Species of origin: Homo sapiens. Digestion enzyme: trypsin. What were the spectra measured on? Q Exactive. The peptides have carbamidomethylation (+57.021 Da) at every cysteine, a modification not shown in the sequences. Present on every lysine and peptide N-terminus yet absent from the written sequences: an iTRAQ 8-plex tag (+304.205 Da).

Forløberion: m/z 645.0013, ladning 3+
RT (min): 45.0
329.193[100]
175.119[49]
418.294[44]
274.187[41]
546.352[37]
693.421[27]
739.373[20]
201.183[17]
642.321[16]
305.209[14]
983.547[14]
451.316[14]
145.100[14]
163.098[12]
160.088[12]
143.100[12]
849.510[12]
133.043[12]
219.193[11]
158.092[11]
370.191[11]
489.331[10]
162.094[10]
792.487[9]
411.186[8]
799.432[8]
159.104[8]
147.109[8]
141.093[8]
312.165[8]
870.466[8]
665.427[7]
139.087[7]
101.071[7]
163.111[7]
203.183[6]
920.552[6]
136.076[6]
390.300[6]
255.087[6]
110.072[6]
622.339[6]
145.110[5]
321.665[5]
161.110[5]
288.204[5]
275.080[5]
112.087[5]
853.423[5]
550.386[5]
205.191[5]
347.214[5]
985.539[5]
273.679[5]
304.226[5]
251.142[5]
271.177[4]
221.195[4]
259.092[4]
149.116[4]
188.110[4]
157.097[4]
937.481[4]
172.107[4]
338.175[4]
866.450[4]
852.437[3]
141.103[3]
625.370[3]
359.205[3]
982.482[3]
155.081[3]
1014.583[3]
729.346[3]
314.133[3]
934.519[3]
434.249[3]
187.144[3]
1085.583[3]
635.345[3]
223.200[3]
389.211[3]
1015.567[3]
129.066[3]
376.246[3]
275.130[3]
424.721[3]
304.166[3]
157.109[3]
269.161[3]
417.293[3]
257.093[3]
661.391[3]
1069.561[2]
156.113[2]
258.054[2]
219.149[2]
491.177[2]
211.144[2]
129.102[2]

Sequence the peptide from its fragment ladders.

Since the precursor at m/z 645.0013 has charge 3+, its neutral mass is 1931.982 Da.

y series, C-terminal residue first, counted from water plus a proton (19.018):
y1 175.119: +156.101 = R
y3 329.193: +154.074 = maybe G + P; order not shown
y 642.321: +313.128 = an unresolved gap
y 739.373: +97.052 = P
y 853.423: +114.050 = N
MH+ - last y ion: 1079.57 = an unresolved gap

The b ladder begins at 1.007 (a proton) and is read from the N-terminus:
b1 418.294: +417.287 = L/I with the terminal +304.21
b2 546.352: +128.058 = Q
b3 693.421: +147.069 = F
b4 792.487: +99.066 = V
b5 849.510: +57.023 = G
b6 920.552: +71.042 = A

Given the precursor mass, the b ion at 920.552 and the y ion at 853.423 break bonds that are 160.02 apart: C(+57.02)

Reading, N- to C-terminus: LQFVGACNP(313.128 Da)(154.074 Da)R (unresolved stretches are given as masses). L stands for leucine or isoleucine, which have the same mass.

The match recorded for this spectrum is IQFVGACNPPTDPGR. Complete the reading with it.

313.128: PTD, 313.127 by calculation
154.074: PG, 154.074 by calculation
Peptide mass: 1931.983 Da (calculated).

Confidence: secure
Marked peaks:
101.07  Q immonium
112.09  R-NH3 immonium
129.07  internal-GA
129.10  internal-VG-CO
133.04  C(cam) immonium
155.08  internal-PG
157.10  internal-VG
157.11  y1-H2O
158.09  y1-NH3
175.12  y1
275.08  internal-CN
304.17  internal-FVG
312.17  y3-NH3
314.13  internal-PTD
321.67  y6++
329.19  y3
370.19  y7++
390.30  a1
411.19  internal-PPTD
418.29  b1
546.35  b2
642.32  y6
665.43  a3
693.42  b3
739.37  y7
792.49  b4
849.51  b5
853.42  y8
920.55  b6